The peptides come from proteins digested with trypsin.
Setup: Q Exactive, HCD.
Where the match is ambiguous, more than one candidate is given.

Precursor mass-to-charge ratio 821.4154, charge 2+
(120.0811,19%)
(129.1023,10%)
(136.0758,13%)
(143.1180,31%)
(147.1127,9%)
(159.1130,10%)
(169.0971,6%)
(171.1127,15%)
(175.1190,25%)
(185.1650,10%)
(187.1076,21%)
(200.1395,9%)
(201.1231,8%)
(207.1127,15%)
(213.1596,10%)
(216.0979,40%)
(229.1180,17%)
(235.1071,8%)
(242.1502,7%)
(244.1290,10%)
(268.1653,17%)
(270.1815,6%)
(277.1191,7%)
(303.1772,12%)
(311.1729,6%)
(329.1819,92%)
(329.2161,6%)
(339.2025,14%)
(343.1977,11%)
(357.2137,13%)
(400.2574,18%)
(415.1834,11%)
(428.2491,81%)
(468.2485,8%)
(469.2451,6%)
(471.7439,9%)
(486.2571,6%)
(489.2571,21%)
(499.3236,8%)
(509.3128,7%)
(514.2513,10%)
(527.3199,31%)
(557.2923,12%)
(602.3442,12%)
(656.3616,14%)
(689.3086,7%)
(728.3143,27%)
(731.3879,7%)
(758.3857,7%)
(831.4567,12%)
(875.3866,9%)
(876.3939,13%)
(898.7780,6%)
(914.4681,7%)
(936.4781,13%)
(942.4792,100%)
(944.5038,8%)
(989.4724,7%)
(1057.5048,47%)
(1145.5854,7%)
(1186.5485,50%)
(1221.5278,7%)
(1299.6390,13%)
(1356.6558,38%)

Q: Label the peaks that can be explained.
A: 175.1190 (y1 +R), 303.1772 (y2 +Q), 489.2571 (y3 +W), 602.3442 (y4 +L), 731.3879 (y5 +E), 942.4792 (y7 +PN), 471.7439 (y7 2+), 1057.5048 (y8 +D), 1186.5485 (y9 +E), 1299.6390 (y10 +L), 1356.6558 (y11 +G), 187.1076 (b2 +VS), 343.1977 (b4 +VG), 169.0971 (b2-H2O), 268.1653 (b3-H2O), 159.1130 (a2), 244.1290 (SVG internal), 270.1815 (VGL internal), 357.2137 (SVGL internal), 415.1834 (GLED internal)

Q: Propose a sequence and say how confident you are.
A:
* VSVGLEDPNELWQR - very strong, 99%

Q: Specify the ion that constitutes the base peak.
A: Peak at m/z 942.4792, assigned y7: the last 7 residues (PNELWQR), charge 1+.

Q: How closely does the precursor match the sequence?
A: Referenced to the computed m/z of 821.4152, the error is +0.3 ppm.

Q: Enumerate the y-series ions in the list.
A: y1, y2, y3, y4, y5, y7, y8, y9, y10 and y11.